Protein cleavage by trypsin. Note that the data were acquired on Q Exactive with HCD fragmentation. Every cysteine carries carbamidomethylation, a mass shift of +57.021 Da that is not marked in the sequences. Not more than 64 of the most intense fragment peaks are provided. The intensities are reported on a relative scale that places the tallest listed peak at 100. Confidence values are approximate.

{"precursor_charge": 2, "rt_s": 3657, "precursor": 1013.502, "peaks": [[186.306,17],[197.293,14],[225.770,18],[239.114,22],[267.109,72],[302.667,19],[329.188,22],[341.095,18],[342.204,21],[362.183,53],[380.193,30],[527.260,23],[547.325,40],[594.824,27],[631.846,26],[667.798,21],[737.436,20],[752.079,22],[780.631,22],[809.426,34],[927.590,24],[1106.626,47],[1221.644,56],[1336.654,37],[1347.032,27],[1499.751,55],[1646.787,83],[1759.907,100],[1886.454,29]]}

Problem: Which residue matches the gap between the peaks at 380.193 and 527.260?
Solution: With a residue mass of 147.068, phenylalanine (F) matches the gap of 147.067.

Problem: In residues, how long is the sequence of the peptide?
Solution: Length: 17 residues.

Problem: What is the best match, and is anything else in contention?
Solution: HELFYDDALIFDTLASR
Confidence: 99%

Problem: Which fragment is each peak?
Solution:
a2 239.114
b2 267.109
b3-H2O 362.183
b3 380.193
b4 527.260
y5 547.325
y7 809.426
y10 1106.626
y11 1221.644
y12 1336.654
y13 1499.751
y14 1646.787
y15 1759.907

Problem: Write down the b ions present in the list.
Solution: b2, b3 and b4.

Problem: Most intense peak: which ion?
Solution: The peak at m/z 1759.907 belongs to y15, i.e. the last 15 residues (LFYDDALIFDTLASR), charge 1+.

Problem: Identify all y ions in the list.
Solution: y5, y7, y10, y11, y12, y13, y14 and y15.

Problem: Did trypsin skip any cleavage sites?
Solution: Zero.